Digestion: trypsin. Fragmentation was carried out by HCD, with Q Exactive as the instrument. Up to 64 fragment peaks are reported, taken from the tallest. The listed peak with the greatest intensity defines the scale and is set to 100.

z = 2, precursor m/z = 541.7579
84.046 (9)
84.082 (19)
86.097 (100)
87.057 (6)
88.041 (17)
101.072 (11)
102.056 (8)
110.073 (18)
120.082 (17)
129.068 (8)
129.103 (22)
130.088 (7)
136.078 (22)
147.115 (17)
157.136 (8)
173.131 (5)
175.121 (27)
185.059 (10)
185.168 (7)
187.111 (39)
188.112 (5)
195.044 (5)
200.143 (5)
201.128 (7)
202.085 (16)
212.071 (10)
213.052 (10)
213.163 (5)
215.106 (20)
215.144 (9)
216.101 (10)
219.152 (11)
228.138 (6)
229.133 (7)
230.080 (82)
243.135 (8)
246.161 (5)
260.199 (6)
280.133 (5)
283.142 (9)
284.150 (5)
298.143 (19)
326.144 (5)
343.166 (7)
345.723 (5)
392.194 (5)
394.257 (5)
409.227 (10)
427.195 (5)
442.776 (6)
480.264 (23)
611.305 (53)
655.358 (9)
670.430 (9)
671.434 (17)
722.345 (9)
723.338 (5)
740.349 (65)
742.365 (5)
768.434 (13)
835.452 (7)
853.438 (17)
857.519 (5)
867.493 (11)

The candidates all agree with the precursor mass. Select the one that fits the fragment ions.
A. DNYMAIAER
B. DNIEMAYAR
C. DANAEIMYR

Selected: B, DNIEMAYAR. b and y ions that find a matching peak: 3 for A, 9 for B and 1 for C.

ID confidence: 0.99
Fragment ions: 84.05 -> imm(E-18); 86.10 -> imm(L/I); 87.06 -> imm(N); 88.04 -> a1; 102.06 -> imm(E); 136.08 -> imm(Y); 175.12 -> y1; 200.14 -> internal-NI-28; 202.09 -> a2; 212.07 -> b2-18; 213.05 -> b2-17; 215.14 -> internal-IE-28; 228.14 -> internal-NI; 229.13 -> y2-17; 230.08 -> b2; 243.14 -> internal-IE; 246.16 -> y2; 326.14 -> b3-17; 343.17 -> b3; 392.19 -> y3-17; 409.23 -> y3; 480.26 -> y4; 611.31 -> y5; 722.35 -> y6-18; 740.35 -> y6; 853.44 -> y7